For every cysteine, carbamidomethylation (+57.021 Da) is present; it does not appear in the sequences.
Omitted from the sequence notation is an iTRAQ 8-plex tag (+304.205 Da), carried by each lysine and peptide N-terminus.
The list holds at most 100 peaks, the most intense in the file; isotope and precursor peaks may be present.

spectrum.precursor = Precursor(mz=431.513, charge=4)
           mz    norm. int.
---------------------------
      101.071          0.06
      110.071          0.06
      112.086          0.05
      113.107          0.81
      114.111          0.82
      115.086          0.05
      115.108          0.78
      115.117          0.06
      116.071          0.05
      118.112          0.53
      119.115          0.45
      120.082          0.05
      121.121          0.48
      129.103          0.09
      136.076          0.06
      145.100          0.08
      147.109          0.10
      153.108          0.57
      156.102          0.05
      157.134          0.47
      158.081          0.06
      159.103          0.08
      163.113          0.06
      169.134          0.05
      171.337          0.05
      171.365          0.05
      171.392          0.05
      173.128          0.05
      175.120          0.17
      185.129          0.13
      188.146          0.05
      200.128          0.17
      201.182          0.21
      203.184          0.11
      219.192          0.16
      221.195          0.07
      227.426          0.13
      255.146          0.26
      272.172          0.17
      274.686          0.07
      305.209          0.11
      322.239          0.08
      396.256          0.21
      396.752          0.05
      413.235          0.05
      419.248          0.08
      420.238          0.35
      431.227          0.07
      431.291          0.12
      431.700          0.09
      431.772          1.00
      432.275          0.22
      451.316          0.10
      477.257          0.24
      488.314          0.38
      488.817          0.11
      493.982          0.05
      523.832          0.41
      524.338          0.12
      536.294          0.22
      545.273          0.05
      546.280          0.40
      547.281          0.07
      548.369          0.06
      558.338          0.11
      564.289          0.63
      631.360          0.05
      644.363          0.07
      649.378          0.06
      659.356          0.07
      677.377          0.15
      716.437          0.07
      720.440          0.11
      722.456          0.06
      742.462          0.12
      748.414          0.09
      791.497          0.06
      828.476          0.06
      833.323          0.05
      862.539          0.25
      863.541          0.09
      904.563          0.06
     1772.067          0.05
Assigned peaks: y1 (175.120) | y2 (272.172) | y4 (791.497) | y4++ (396.256) | y5 (862.539) | y6++ (488.314) | y7++ (523.832) | b1 (420.238) | b2 (477.257) | b3 (564.289) | b4 (677.377) | b5 (748.414) | y2-NH3 (255.146) | b3-H2O (546.280) | b4-H2O (659.356) | a3 (536.294) | a4 (649.378) | IA-CO internal (157.134) | IA internal (185.129) | immonium R-NH3 (112.086) | intact tag (305.209) | reporter (113.107) | reporter (114.111) | reporter (115.108) | reporter (115.117) | reporter (118.112) | reporter (119.115) | reporter (121.121) | y6++ M+1 (488.817) | y7++ M+1 (524.338) | b3-H2O M+1 (547.281) | y5 M+1 (863.541)
First choice: DGSIAIASKPR
Match confidence: firm, 99%
Chemical formula: C61[13C]14H131N21[15N]2O22
Source protein: Succinyl-CoA:3-ketoacid-coenzyme A transferase (OXCT1, A0A452EB10)
Position in protein: 178-188
Species: Capra hircus
Order not shown by the fragments: S8-K9

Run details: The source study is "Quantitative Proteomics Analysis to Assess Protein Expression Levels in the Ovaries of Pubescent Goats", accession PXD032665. Origin (species): Capra hircus. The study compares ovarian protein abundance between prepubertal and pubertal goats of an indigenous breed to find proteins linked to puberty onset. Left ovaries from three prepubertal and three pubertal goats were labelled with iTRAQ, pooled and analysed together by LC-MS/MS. The sample: strain: Anhui white goat; material: ovary; itraq mix: prepubertal and pubertal ovaries. For digestion, trypsin was used. The measurements were made on Q Exactive HF.